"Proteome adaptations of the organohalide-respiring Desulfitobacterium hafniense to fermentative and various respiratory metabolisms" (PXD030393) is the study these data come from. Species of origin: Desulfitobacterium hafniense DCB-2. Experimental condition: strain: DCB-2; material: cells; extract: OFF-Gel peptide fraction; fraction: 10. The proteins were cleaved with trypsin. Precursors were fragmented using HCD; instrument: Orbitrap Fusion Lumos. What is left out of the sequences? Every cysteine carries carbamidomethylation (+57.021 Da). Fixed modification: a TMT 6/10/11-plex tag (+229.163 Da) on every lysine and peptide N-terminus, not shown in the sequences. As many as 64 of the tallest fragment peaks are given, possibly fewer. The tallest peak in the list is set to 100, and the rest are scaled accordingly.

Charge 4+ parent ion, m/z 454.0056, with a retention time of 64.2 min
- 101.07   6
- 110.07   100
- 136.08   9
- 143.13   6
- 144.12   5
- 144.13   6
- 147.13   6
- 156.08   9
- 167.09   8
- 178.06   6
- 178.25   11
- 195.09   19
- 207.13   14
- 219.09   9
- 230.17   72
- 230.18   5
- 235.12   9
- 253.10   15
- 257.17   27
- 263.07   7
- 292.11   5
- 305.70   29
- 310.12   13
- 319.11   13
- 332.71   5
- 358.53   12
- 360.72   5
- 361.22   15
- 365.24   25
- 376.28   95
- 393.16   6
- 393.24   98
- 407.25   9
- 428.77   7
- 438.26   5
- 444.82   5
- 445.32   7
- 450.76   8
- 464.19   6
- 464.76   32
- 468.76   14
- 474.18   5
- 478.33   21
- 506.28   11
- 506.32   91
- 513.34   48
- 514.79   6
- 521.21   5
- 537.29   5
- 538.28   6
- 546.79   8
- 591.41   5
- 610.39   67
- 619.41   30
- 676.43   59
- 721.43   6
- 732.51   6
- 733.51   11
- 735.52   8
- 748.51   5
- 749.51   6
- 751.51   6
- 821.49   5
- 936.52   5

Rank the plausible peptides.
YLLGHDM[Oxidation]QPHK (prob. 99%)

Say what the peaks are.
y1 +K (376.28); y2 +H (513.34); y2++ (257.17); y3 +P (610.39); y3++ (305.70); b1 +Y (393.24); b2 +L (506.32); b3 +L (619.41); b4 +G (676.43); b5++ +H (407.25); b6++ +D (464.76); b7++ +M[Oxidation] (538.28); y4-NH3 (721.43); y4-NH3++ (361.22); y5-CH4SO (821.49); y6-CH4SO (936.52); a1 (365.24); a2 (478.33); a3 (591.41); int(GH-CO) (167.09); int(GH) (195.09); int(PH-CO) (207.13); int(PH) (235.12); int(HD) (253.10); int(DM[Oxidation]) (263.07); int(GHD) (310.12); imm(Q) (101.07); imm(H) (110.07); imm(Y) (136.08); intact tag (230.17)